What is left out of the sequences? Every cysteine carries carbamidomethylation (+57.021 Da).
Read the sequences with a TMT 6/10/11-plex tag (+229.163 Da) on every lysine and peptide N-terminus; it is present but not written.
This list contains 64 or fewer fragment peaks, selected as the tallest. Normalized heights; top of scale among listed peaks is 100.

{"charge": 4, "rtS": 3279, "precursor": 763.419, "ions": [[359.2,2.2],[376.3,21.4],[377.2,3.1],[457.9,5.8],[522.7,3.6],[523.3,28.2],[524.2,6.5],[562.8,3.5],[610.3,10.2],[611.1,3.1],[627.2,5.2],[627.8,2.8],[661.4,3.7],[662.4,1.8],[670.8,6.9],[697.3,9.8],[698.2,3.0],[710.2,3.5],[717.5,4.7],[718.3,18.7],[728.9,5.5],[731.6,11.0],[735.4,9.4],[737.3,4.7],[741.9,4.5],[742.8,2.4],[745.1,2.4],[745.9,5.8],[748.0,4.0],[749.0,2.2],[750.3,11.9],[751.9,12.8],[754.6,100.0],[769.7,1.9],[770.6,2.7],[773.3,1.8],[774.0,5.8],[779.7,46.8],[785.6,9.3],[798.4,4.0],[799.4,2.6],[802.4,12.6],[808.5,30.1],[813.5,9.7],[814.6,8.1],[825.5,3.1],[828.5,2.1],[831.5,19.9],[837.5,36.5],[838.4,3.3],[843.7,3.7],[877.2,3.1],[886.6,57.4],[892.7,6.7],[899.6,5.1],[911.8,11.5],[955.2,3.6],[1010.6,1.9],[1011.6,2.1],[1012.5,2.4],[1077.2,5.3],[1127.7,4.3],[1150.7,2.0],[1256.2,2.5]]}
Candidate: EPTKPLESPTSPVSNETTSSFK
Estimated probability: 0.99
Modifications: only the fixed ones
Theoretical neutral mass: 3049.6428 Da
Intensity explained: 19%
Cleavages seen: 8 of 21
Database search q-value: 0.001
Taxon: Mus musculus
Precursor neutral mass: 3049.647 Da
Identified fragments: y2 at 523.3 | y1 at 376.3 | b13²⁺ at 911.8 | y3 at 610.3 | y4 at 697.3 | b11²⁺ at 813.5 | y2 13C at 524.2 | b4²⁺ at 457.9 | y5 at 798.4 | y1 13C at 377.2 | y3 13C at 611.1 | y4 13C at 698.2 | y5 13C at 799.4

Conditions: Sample: Mus musculus. The protein sample was treated with trypsin for digestion. MS/MS fragmentation: CID. Fragment m/z values are accurate only to about 0.5.